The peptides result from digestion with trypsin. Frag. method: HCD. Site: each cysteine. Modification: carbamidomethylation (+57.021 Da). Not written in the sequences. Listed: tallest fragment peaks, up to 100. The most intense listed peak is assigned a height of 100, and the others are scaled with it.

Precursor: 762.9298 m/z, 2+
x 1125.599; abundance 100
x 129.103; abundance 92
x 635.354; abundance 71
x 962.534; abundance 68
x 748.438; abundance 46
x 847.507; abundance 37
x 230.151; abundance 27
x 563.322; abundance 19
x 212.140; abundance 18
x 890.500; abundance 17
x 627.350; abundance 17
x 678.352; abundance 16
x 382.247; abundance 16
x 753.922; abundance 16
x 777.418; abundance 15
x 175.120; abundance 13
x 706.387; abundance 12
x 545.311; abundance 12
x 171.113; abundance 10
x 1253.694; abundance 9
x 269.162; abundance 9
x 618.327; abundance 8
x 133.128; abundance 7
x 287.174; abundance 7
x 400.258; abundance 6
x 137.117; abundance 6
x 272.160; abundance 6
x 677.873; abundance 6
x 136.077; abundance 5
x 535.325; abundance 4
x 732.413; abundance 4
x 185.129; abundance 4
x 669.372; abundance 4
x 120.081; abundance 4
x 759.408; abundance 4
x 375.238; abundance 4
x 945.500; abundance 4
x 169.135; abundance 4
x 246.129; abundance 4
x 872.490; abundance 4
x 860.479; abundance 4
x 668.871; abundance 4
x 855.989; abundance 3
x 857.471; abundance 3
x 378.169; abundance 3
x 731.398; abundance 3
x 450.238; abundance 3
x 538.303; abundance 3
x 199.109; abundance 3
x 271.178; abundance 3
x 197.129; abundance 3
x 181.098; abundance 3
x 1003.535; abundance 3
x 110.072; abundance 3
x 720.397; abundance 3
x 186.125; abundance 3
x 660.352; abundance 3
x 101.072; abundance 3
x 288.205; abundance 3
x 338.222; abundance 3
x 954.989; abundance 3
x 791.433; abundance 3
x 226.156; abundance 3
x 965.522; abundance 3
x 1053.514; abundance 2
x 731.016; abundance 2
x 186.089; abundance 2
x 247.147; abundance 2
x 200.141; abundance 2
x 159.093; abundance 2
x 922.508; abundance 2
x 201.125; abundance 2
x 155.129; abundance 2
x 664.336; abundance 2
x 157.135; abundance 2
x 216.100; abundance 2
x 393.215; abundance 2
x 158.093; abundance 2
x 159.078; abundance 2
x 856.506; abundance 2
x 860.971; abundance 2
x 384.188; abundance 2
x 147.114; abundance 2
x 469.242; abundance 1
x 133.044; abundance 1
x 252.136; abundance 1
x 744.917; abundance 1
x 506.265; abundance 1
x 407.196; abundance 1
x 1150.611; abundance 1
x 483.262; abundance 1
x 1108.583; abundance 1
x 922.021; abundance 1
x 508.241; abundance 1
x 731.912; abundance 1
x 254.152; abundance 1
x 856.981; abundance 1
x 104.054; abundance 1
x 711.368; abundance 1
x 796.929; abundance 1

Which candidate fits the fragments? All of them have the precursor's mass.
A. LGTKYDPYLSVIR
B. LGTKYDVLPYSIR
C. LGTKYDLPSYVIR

Answer: B
How many b and y ions does each candidate match? 14 for A, 21 for B and 15 for C.

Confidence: 0.99
Annotated peaks: 175.12 is y1; 288.21 is y2; 375.24 is y3; 538.30 is y4; 635.35 is y5; 748.44 is y6; 847.51 is y7; 962.53 is y8; 1125.60 is y9; 1253.69 is y10; 627.35 is y10^2; 677.87 is y11^2; 706.39 is y12^2; 171.11 is b2; 272.16 is b3; 400.26 is b4; 563.32 is b5; 678.35 is b6; 777.42 is b7; 890.50 is b8; 1150.61 is b10; 158.09 is y1-NH3; 271.18 is y2-NH3; 618.33 is y5-NH3; 945.50 is y8-NH3; 1108.58 is y9-NH3; 668.87 is y11-H2O^2; 254.15 is b3-H2O; 382.25 is b4-H2O; 545.31 is b5-H2O; 759.41 is b7-H2O; 872.49 is b8-H2O; 535.33 is a5; 753.92 is prec-H2O^2; 159.08 is internal GT; 201.13 is internal SI; 212.14 is internal TK-H2O; 230.15 is internal TK; 269.16 is internal GTK-H2O; 287.17 is internal GTK; 378.17 is internal YDV; 393.22 is internal TKY; 407.20 is internal KYD; 450.24 is internal GTKY; 506.27 is internal KYDV; 508.24 is internal TKYD; 136.08 is imm(Y); 669.37 is y11-H2O^2 13C